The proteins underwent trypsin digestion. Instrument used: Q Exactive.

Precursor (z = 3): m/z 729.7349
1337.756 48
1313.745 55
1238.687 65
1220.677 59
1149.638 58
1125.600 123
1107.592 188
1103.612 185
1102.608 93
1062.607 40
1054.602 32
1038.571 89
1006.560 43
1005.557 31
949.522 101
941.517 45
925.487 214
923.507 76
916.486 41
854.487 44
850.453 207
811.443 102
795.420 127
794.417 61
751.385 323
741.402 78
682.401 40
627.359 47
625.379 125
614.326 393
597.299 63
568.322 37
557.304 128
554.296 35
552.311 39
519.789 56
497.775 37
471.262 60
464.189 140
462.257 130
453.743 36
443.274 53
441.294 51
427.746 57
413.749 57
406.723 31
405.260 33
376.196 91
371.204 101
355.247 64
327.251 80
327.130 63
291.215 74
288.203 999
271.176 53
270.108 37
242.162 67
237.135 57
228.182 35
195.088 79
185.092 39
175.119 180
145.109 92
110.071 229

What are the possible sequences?
(+42.01)-AAPAK(+144.10)GENLSLVVHGPGDIR
Match confidence: 99%

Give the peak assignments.
110.071 [imm(H)] | 145.109 [tag ion] | 175.119 [y1] | 185.092 [b2] | 195.088 [internal HG] | 237.135 [internal VH] | 270.108 [internal PGD] | 271.176 [y2-NH3] | 288.203 [y2] | 327.130 [internal GPGD] | 376.196 [y7(2+)] | 441.294 [internal PAK(+144.10)] | 519.789 [b9(2+)] | 554.296 [b10-H2O(2+)] | 557.304 [y5] | 597.299 [y6-NH3] | 614.326 [y6] | 625.379 [b5] | 627.359 [internal PAK(+144.10)GE] | 682.401 [b6] | 741.402 [internal PAK(+144.10)GEN] | 751.385 [y7] | 794.417 [b7-NH3] | 811.443 [b7] | 850.453 [y8] | 925.487 [b8] | 949.522 [y9] | 1038.571 [b9] | 1062.607 [y10] | 1107.592 [b10-H2O] | 1125.600 [b10] | 1149.638 [y11] | 1220.677 [b11-H2O] | 1238.687 [b11] | 1337.756 [b12]

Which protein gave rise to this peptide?
Sorbitol dehydrogenase (Sord, Q64442), residues 2 to 21 (other genes whose proteins hold it: 1).

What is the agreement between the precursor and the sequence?
The calculated value is m/z 729.7383, and the resulting error is -4.6 ppm.

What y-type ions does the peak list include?
y1, y2, y5, y6, y7, y8, y9, y10 and y11.

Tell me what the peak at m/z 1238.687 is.
That's b11 at m/z 1238.687, in other words the first 11 residues (AAPAKGENLSL), charge 1+.